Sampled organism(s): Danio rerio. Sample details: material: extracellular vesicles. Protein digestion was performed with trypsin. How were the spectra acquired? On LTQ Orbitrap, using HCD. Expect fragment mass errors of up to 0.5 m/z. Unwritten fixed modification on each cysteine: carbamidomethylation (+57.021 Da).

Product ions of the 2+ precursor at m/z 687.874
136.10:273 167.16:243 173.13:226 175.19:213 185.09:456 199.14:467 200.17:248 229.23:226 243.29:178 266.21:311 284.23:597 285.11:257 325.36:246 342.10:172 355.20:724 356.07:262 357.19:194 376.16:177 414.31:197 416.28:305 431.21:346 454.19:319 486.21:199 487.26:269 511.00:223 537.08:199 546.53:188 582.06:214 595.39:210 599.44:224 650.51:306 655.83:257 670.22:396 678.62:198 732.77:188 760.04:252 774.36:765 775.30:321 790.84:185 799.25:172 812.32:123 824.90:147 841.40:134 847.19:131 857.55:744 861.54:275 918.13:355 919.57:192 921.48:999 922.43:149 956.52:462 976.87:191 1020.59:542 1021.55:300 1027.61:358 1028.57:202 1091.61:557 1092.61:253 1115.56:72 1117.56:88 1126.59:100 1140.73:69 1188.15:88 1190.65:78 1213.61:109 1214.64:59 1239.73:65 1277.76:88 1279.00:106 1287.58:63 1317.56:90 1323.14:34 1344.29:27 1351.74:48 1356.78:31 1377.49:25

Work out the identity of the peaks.
y1 +R	175.19
y4 +GAL	416.28
y5 +A	487.26
y8 +SSL	774.36
y9 +M[+15.9949]	921.48
y10 +V	1020.59
y10 2+	511.00
y11 +A	1091.61
y11 2+	546.53
y12 +V	1190.65
y13 +S	1277.76
b2 +PS	185.09
b3 +V	284.23
b4 +A	355.20
b5 +V	454.19
b2-H2O	167.16
b3-H2O	266.21
y9 M+1	922.43
y10 M+1	1021.55
y11 M+1	1092.61

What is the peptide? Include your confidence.
- PSVAVM[+15.9949]SSLAGALR (0.99)

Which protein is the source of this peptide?
Vitellogenin 2 (vtg2, Q1MTC4), residues 563 to 576.

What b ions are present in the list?
b2, b3, b4 and b5.